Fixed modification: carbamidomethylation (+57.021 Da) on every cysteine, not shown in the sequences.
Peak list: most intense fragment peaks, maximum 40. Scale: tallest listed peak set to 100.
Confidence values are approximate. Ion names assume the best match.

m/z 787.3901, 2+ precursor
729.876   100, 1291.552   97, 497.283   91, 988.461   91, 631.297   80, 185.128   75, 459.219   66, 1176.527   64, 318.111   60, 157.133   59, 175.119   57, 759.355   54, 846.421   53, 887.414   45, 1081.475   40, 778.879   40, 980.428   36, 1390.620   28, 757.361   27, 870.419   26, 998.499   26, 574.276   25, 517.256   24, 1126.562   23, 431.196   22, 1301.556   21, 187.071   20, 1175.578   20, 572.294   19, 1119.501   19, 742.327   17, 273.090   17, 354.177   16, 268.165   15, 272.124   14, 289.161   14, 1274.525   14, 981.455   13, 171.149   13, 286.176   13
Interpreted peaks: y1 175.119; y9++ 572.294; y12++ 729.876; b2 187.071; b3 318.111; b4 431.196; y6-NH3 757.361; y8-NH3 998.499; y9-NH3 1126.562; precursor-NH3++ 778.879
Possible peptides:
1. DAMLQQLNAERER	fairly high
Theoretical neutral mass: 1572.7678 Da | Bonds covered: 5 of 12 | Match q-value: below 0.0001 | From protein: SPFH domain/band 7 family protein (SPO2617, Q5LQ79) | Measured neutral mass: 1572.766 Da | Stretches of unproven order: Q5-E12
Probable second peptide in the scan: ALVDGMTQQGGPMNR (2+), giving b2 185.128; y2 289.161; y4 517.256; y5 574.276; y6 631.297; y7 759.355; y8 887.414; y9 988.461; y10 1119.501; y11 1176.527; y12 1291.552; y13 1390.620

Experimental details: The study covers Alteromonas macleodii and Ruegeria pomeroyi DSS-3. Experimental condition: strain: DSS-3; material: cells; medium: acetate. The proteins were cleaved with trypsin. Mass spectrometer: Orbitrap Fusion.